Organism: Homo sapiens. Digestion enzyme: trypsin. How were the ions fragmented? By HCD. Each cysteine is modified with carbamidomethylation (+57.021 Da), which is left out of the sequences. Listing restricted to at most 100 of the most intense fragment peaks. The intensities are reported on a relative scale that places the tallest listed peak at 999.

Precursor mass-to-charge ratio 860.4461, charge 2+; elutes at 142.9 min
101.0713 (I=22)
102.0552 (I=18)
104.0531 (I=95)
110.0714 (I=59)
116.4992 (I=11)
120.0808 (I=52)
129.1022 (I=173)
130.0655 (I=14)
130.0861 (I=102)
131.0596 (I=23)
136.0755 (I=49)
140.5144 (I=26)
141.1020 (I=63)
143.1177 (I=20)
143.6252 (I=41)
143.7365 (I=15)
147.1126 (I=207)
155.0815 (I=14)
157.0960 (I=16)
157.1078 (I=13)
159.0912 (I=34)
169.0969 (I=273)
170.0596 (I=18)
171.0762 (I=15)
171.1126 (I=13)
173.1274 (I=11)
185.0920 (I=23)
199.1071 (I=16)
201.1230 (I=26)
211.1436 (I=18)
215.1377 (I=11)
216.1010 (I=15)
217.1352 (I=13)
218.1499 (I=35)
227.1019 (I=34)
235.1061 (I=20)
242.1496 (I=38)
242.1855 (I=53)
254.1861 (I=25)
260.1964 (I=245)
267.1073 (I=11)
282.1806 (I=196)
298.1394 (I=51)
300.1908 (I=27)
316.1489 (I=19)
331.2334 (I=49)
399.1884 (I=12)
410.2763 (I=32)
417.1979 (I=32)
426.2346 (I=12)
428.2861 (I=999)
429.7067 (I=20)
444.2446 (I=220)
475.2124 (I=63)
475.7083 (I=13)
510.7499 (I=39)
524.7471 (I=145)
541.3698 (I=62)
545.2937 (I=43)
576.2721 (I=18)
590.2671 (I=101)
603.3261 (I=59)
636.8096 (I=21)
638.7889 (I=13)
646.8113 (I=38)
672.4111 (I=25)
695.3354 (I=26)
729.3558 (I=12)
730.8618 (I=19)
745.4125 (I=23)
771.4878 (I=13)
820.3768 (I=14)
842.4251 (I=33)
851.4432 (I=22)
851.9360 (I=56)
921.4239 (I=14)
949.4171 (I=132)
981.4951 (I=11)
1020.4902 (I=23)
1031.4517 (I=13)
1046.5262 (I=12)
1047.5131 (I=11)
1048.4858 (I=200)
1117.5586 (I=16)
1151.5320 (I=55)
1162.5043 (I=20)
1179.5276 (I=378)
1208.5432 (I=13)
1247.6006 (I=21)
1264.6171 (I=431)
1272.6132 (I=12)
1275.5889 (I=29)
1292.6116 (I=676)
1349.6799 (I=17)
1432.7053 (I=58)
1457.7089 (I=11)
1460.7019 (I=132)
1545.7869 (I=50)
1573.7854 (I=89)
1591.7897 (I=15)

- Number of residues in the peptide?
  Peptide length = 15 residues.

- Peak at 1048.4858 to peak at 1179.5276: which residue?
  The peaks are 131.0418 apart, matching methionine (M) with residue mass 131.0405.

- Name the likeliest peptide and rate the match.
  RFGLEGCEVMIPALK [99%]

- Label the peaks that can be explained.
    147.1126 y1
  260.1964 y2
  331.2334 y3
  428.2861 y4
  541.3698 y5
  672.4111 y6
  603.3261 b5
  820.3768 b7
  949.4171 b8
  475.2124 b8^2+
  1048.4858 b9
  524.7471 b9^2+
  1179.5276 b10
  590.2671 b10^2+
  1292.6116 b11
  646.8113 b11^2+
  695.3354 b12^2+
  1460.7019 b13
  1573.7854 b14
  129.1022 y1-H2O
  130.0861 y1-NH3
  242.1855 y2-H2O
  410.2763 y4-H2O
  1545.7869 y14-H2O
  1031.4517 b9-NH3
  1162.5043 b10-NH3
  1275.5889 b11-NH3
  921.4239 a8
  1020.4902 a9
  1151.5320 a10
  1264.6171 a11
  1432.7053 a13
  851.4432 precursor-H2O^2+
  851.9360 precursor-NH3^2+
  141.1020 int PA-CO
  143.1177 int GL-CO
  169.0969 int PA
  171.1126 int GL
  211.1436 int IP
  282.1806 int IPA
  102.0552 imm(E)
  104.0531 imm(M)
  120.0808 imm(F)